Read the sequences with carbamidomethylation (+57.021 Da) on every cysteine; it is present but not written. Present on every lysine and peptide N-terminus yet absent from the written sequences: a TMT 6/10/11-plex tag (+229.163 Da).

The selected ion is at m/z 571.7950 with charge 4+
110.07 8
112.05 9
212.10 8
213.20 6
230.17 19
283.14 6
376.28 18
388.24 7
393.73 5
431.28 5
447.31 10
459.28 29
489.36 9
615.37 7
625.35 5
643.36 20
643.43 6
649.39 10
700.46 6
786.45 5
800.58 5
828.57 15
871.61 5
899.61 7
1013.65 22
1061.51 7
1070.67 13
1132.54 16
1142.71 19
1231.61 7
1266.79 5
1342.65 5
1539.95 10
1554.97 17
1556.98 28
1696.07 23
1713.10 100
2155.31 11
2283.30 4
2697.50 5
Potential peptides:
1) ASAPSPNAQVACDHCLK | 99%
Calculated mass: 2283.1506 Da | Error: +0.1 ppm | Intensity explained: 36% | From protein: E3 ubiquitin/ISG15 ligase TRIM25 (TRIM25, Q14258) | Position in protein: 96-112 | Organism: Homo sapiens
Labelled peaks:
376.28	y1
489.36	y2
649.39	y3
786.45	y4
393.73	y4^2
1061.51	y6
1132.54	y7
1231.61	y8
388.24	b2
459.28	b3
643.36	b5
1342.65	y9-17
625.35	b5-18
431.28	a3
615.37	a5
283.14	internal-PNA
110.07	immonium H
230.17	tag ion

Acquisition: This sample is of Homo sapiens origin. Recorded for this sample: material: esophageal biopsy; multiplexed: Barrett's esophagus, paired adjacent normal and non-Barrett's control biopsies. The digesting enzyme was trypsin. Source instrument: Q Exactive HF-X. Fragment peaks have been charge-reduced to 1+ wherever their charge could be determined.